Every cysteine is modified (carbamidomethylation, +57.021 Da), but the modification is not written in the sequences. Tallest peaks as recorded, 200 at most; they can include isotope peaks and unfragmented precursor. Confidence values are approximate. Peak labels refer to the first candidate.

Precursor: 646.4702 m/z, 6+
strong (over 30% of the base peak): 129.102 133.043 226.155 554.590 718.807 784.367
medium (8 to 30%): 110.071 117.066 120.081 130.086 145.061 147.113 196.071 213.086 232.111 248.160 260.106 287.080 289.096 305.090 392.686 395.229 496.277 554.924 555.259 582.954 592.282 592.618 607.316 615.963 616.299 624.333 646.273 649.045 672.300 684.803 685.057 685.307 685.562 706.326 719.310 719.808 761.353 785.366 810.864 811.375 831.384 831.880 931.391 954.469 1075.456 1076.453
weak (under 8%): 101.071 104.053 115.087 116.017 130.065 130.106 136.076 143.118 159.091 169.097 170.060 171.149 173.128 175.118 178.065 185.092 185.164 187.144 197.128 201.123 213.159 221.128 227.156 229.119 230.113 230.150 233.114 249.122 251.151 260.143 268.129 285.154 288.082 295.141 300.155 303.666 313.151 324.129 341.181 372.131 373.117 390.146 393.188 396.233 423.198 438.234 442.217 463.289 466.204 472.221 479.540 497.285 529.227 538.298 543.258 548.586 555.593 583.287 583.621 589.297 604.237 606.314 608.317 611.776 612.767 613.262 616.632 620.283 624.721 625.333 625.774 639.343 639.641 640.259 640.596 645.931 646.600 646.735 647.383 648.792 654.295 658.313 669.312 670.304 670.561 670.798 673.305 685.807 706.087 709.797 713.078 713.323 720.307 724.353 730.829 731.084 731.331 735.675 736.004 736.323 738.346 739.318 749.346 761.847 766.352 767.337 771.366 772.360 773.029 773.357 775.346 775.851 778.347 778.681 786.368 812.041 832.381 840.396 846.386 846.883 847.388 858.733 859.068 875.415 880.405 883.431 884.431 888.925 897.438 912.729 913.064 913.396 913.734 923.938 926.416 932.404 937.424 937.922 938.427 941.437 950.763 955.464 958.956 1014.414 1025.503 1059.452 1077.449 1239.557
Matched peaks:
y1: 147.113
y2: 248.160
y3: 395.229
y4: 496.277
y5: 624.333
y6: 784.367
y6^2: 392.686
y7: 883.431
y7^2: 442.217
y8: 954.469
y9: 1025.503
y23^3: 858.733
b2: 145.061
b3: 305.090
b6: 604.237
b10: 1075.456
b25^3: 912.729
y1-H2O: 129.102
y1-NH3: 130.086
y2-H2O: 230.150
y5-H2O^2: 303.666
y6-H2O: 766.352
y6-NH3: 767.337
b3-H2O: 287.080
b10-H2O^2: 529.227
a2: 117.066
internal VEA: 300.155
internal HAD: 324.129
internal KPD: 341.181
internal CQT-H2O: 372.131
internal CQT: 390.146
internal DVHA: 423.198
internal KPDP: 438.234
internal MKPD: 472.221
Q immonium: 101.071
M immonium: 104.053
H immonium: 110.071
F immonium: 120.081
C(cam) immonium: 133.043
Y immonium: 136.076
y1-H2O M+1: 130.106
b3-H2O M+1: 288.082
y6^2 M+1: 393.188
y3 M+1: 396.233
y4 M+1: 497.285
y5 M+1: 625.333
y6 M+1: 785.366
y6 M+2: 786.368
y23^3 M+1: 859.068
y7 M+1: 884.431
b25^3 M+1: 913.064
b25^3 M+2: 913.396
b25^3 M+3: 913.734
y8 M+1: 955.464
b10 M+1: 1076.453
b10 M+2: 1077.449
Sequence: GSCVEAMKPDPKPDGLSEHYDVHADIAAVCQTFTK
Est. probability: 90%
Modified residues: only the fixed ones | Elemental formula: C166H257N45O56S3 | Calculated monoisotopic mass: 3872.7808 Da | Error: -0.8 ppm | Bonds covered: 15 of 34 | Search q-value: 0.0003 | Organism: Salmo salar | Measured neutral mass: 3872.778 Da | Order not fixed by the main ion series: G1-S2, V4-A6, M7-D10, P11-K12, P13-D25

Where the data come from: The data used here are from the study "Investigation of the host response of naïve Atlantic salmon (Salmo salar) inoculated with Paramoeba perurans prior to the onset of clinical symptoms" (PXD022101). Source organism: Salmo salar. Conditions of this sample: material: blood serum. The digestion used trypsin. Mass spectrometer Q Exactive, fragmentation HCD.